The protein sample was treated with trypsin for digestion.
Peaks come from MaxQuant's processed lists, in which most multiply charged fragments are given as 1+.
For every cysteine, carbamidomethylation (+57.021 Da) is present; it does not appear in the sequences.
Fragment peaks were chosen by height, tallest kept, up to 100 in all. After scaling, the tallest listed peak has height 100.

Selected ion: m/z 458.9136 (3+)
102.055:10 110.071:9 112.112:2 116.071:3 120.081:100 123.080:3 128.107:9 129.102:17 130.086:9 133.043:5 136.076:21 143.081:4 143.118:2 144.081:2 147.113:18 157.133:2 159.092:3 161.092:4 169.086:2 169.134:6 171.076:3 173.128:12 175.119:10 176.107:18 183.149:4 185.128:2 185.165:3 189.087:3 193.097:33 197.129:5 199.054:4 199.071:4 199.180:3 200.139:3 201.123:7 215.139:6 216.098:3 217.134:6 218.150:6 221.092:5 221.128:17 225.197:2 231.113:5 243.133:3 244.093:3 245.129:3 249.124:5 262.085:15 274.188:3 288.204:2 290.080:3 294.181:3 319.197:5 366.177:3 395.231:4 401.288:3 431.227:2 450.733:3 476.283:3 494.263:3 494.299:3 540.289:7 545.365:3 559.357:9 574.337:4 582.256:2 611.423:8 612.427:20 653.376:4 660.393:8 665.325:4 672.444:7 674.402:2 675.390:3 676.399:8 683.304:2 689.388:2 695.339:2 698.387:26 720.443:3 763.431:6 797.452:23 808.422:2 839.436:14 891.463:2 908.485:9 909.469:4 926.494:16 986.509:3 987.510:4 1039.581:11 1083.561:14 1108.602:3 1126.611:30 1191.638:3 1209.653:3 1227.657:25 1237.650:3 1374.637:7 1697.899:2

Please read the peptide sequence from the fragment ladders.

Precursor neutral mass is 1373.719 Da (m/z 458.9136, charge state 3+).

Starting from water plus a proton (19.018), the y series reads from the C-terminus:
y1 147.113: +128.095 = K
y2 218.150: +71.037 = A
y3 319.197: +101.047 = T
y5 545.365: +226.168 = maybe L/I + L/I
y6 660.393: +115.028 = D
y7 797.452: +137.059 = H
y8 926.494: +129.042 = E
y9 1039.581: +113.087 = L/I
y10 1126.611: +87.030 = S
y11 1227.657: +101.046 = T
The whole peptide (MH+) lies 147.07 above the last y ion, matching F

These singly charged ions give only part of the sequence: FTSLEHD[226.168]TAK. Mass does not tell L from I, so L stands for either.

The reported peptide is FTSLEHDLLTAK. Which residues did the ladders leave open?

226.168 Da is LL, whose residues add up to 226.168.
Its calculated mass is 1373.719 Da, and the precursor gives 1373.719.

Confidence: high, 99%
Interpreted peaks: 102.055 is immonium E, 110.071 is immonium H, 120.081 is immonium F, 129.102 is y1-H2O, 130.086 is y1-NH3, 147.113 is y1, 161.092 is internal TS-CO, 171.076 is internal TS-H2O, 189.087 is internal TS, 197.129 is internal LT-H2O, 200.139 is y2-H2O, 201.123 is y2-NH3, 215.139 is internal LT, 218.150 is y2, 221.128 is a2, 231.113 is b2-H2O, 243.133 is internal LE, 249.124 is b2, 319.197 is y3, 366.177 is internal HDL, 431.227 is b4-H2O, 545.365 is y5, 660.393 is y6, 797.452 is y7, 908.485 is y8-H2O, 909.469 is y8-NH3, 926.494 is y8, 1039.581 is y9, 1108.602 is y10-H2O, 1126.611 is y10, 1209.653 is y11-H2O, 1227.657 is y11